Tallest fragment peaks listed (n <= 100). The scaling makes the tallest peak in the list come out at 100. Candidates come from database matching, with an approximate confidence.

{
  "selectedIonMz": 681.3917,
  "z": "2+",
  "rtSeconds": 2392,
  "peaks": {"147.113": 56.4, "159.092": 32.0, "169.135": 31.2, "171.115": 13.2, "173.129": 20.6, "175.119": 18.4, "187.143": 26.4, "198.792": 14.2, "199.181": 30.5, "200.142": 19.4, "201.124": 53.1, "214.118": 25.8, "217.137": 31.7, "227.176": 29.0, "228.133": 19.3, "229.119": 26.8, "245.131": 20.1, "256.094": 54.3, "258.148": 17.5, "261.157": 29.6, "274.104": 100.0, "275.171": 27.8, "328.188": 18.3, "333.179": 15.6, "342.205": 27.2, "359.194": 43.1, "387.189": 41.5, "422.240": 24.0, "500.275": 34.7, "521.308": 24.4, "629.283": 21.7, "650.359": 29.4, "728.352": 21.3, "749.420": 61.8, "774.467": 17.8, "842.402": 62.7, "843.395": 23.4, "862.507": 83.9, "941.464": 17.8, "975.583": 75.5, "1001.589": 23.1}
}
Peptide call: ASDILLVEVFQK
Certainty: firm
Alternative assignments: none
PTMs: none | Molecular formula: C63H104N14O19 | Calculated mass: 1360.7602 Da | Error: +6.3 ppm | Bonds covered: 9 of 11 | Neutral mass: 1360.769 Da | Specificity: one end was not made by the enzyme
Matched peaks:
  147.11 y1
  199.18 int IL-CO
  201.12 int DI-CO
  227.18 int IL
  229.12 int DI
  256.09 b3-H2O
  258.15 y2-NH3
  274.10 b3
  275.17 y2
  328.19 int VEV
  342.21 int DIL
  359.19 a4
  387.19 b4
  422.24 y3
  500.28 b5
  521.31 y4
  650.36 y5
  749.42 y6
  862.51 y7
  975.58 y8

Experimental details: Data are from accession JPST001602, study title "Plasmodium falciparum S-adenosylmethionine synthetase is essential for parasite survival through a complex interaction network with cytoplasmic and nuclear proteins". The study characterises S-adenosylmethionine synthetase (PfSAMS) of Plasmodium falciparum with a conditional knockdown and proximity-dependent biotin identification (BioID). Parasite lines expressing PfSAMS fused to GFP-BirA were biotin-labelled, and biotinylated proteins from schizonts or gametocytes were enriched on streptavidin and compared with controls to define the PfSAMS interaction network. Sample conditions: organism: Plasmodium falciparum; strain: NF54; extract: streptavidin pull-down of biotinylated proteins; method: nanoLC-MS/MS Orbitrap Exploris 480 DDA positive mode. Proteins were cut into peptides with trypsin. The fragments were produced by HCD.